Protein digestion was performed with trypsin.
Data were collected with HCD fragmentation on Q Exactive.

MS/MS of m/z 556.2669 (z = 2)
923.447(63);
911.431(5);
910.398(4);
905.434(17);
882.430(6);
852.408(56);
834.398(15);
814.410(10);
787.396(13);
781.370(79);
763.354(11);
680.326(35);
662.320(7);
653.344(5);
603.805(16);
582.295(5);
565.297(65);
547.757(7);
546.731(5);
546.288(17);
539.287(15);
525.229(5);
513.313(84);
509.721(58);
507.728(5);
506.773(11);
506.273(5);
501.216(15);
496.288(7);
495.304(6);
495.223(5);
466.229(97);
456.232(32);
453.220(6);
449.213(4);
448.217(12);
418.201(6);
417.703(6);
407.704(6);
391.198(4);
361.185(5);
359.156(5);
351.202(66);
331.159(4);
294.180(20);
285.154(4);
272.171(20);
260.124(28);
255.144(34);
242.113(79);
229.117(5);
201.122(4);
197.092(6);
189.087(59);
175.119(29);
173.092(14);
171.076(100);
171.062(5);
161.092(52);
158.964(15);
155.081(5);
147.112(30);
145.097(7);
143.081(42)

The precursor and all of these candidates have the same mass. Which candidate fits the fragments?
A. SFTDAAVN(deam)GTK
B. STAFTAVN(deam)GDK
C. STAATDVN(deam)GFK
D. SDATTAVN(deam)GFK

Option C, STAATDVN(deam)GFK. Matched b and y ions per candidate: 1 for A, 5 for B, 12 for C and 5 for D.

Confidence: high
Annotated peaks:
int. AA 143.081
int. TA-CO 145.097
y1 147.112
int. TA-H2O 155.081
a2 161.092
b2-H2O 171.076
int. TA 173.092
b2 189.087
b3-H2O 242.113
b3 260.124
y2 294.180
b4 331.159
y3 351.202
int. AATD 359.156
y8-H2O++ 417.703
y4-H2O 448.217
y9-H2O++ 453.220
y4 466.229
prec-NH3++ 547.757
y5 565.297
y6-H2O 662.320
y6 680.326
y7-H2O 763.354
y7 781.370
y8-H2O 834.398
y8 852.408
y9-H2O 905.434
y9 923.447